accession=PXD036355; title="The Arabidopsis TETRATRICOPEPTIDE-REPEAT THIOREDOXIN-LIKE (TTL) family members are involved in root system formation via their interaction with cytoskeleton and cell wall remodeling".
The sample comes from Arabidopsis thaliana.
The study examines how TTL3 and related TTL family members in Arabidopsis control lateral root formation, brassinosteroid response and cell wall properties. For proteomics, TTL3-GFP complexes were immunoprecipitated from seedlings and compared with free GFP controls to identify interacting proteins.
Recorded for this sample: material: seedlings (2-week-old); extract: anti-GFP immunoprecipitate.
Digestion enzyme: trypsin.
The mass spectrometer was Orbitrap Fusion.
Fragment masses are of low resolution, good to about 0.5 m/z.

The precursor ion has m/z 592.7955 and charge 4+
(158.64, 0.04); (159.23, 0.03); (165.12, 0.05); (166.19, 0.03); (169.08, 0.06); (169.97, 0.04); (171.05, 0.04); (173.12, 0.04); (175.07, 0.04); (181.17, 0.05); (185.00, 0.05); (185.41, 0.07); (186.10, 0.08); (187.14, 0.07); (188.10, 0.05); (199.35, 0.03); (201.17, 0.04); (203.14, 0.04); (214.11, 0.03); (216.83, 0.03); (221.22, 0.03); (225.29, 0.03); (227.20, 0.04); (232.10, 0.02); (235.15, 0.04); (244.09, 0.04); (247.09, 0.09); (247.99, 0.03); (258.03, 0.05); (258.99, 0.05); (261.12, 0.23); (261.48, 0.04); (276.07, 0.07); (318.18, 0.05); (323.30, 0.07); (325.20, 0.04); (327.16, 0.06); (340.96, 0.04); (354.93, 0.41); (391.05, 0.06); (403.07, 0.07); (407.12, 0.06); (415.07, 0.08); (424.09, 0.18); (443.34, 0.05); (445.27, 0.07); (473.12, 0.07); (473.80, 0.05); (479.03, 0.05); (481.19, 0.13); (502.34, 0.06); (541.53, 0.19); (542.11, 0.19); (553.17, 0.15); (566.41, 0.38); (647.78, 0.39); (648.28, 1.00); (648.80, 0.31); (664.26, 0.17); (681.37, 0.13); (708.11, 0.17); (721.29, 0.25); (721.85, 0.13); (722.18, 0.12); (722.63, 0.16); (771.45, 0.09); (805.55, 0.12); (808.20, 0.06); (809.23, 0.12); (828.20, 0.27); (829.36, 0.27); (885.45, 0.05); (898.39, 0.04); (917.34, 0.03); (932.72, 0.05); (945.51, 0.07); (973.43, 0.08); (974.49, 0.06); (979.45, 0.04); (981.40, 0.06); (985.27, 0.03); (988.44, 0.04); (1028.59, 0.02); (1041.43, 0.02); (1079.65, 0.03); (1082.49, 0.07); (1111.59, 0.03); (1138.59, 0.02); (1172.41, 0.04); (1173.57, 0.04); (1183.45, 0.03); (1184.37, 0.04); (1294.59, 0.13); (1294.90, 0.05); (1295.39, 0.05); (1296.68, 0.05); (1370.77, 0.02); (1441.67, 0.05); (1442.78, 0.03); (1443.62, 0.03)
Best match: (cam)-IVKDFREYADFVFQEYGGK [60%]; alternatively IVK(cam)DFREYADFVFQEYGGK [5%]
The fragments leave the site open.
Observed mass: 2367.153 Da
Assignments (best match): b1 (171.05), y2-18 (186.10), y3-17 (244.09), y3 (261.12), y4-17 (407.12), y4 (424.09), b11(3+) (481.19), y5 (553.17), b10(2+) (648.28), y6-17 (664.26), y6 (681.37), b11(2+) (721.29), b17(3+) (722.63), y7 (828.20), b7 (945.51), b18(2+) (1111.59), b10 (1294.59), b11 (1441.67), b11 iso1 (1442.78)